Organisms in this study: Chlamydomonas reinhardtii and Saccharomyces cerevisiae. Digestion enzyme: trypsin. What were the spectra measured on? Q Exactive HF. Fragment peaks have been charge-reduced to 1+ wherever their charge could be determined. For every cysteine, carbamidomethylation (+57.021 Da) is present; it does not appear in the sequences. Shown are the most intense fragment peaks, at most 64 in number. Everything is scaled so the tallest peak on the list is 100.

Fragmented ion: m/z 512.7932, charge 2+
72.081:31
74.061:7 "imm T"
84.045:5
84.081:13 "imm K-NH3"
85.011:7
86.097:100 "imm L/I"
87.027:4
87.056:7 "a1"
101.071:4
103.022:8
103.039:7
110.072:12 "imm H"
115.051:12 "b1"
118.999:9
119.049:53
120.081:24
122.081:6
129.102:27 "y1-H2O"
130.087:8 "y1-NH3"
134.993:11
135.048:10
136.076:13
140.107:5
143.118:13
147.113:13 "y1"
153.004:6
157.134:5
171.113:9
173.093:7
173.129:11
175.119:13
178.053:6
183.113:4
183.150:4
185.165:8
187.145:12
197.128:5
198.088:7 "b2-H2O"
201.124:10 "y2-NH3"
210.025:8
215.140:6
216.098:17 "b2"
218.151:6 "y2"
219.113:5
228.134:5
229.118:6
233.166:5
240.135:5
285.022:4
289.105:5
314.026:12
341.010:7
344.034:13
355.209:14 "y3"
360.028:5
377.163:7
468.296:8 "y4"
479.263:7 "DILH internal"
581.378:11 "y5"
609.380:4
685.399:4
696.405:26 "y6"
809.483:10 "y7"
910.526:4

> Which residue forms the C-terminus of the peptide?
Residue: lysine (K).

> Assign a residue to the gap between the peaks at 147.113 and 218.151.
The gap equals 71.038 and corresponds to alanine (A), which has a residue mass of 71.037.

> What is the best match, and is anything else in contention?
[Carbamyl]-ATIDILHAK (strong)

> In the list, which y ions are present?
y1, y2, y3, y4, y5, y6 and y7.

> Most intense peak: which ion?
For m/z 86.097, the assignment is imm L/I: the immonium ion of leucine or isoleucine.

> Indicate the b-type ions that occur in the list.
b1 and b2.

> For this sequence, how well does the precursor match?
The error is +0.5 ppm relative to the theoretical m/z of 512.7929.